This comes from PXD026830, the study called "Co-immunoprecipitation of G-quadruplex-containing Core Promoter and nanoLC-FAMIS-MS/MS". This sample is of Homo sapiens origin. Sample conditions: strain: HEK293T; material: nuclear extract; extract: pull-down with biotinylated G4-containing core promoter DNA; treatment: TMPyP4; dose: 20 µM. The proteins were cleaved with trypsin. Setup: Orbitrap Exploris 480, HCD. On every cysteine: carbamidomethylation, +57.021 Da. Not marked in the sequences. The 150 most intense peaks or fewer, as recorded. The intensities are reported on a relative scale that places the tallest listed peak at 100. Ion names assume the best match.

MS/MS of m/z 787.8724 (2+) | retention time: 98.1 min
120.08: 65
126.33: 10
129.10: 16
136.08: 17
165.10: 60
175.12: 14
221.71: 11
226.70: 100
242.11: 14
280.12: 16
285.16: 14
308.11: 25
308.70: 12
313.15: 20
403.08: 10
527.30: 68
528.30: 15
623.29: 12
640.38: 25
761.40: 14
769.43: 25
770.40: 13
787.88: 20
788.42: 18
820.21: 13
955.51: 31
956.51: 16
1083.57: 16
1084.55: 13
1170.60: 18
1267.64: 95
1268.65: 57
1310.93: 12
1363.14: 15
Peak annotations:
m/z 175.12: y1
m/z 527.30: y5
m/z 640.38: y6
m/z 769.43: y7
m/z 955.51: y8
m/z 1083.57: y10
m/z 1170.60: y11
m/z 1267.64: y12
m/z 308.11: b2
m/z 280.12: a2
m/z 787.88: parent 2+
m/z 313.15: internal-PSGA
m/z 120.08: imm F
m/z 528.30: y5 iso1
m/z 956.51: y8 iso1
m/z 1268.65: y12 iso1
Possible identities:
1) FCPSGAWELPGTPR [secure, 99%]
Elemental formula: C71H103N19O20S | Precursor error: -2.9 ppm | Backbone bonds with an ion: 8 of 13 | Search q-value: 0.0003 | Protein's organism: Homo sapiens | Measured neutral mass: 1573.730 Da | Order taken from the database: F1-C2, G5-A6, P10-P13